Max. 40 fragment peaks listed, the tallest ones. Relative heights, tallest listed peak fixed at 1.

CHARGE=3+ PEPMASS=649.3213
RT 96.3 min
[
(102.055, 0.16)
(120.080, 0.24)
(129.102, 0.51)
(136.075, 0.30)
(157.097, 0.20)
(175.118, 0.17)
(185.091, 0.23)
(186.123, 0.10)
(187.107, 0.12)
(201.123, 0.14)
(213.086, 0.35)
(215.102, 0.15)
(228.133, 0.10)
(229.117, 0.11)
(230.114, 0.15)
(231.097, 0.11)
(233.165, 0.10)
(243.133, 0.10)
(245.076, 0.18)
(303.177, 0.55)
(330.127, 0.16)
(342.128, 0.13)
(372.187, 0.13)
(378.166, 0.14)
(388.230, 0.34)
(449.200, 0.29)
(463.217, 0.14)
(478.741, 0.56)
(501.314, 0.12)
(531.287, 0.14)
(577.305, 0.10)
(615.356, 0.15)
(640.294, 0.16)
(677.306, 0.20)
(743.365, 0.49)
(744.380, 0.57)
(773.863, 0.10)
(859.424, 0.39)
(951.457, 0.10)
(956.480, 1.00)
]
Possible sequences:
* VDYAIDVDVPDENIVNR (99%)
Modified residues: none | Molecular formula: C84H132N22O31 | Precursor mass error: -0.4 ppm | Share of listed intensity explained: 59% | Precursor neutral mass: 1944.942 Da | Residues the ladder does not order: V1-D2, I5-D6, V7-V9, D11-E12, V15-N16
Fragment assignments:
175.118: y1
388.230: y3
501.314: y4
615.356: y5
859.424: y7
956.480: y8
478.741: y8^2
215.102: b2
378.166: b3
449.200: b4
677.306: b6
187.107: a2
185.091: internal PD-28
201.123: internal ID-28
213.086: internal PD
228.133: internal NI
229.117: internal ID
245.076: internal DE
330.127: internal DVD
342.128: internal PDE
463.217: internal DYAI
102.055: imm(E)
136.075: imm(Y)

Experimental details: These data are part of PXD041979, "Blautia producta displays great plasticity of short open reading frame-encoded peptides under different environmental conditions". The sample was prepared from Blautia producta ATCC 27340 = DSM 2950. Conditions of this sample: strain: DSM 2950; genome: CP039126; material: cells; time: exponential phase; medium: YCFA; extract: low-molecular-weight fraction, basic depletion (ACN/TEAB). Protein cleavage by trypsin. Which fragmentation method? HCD.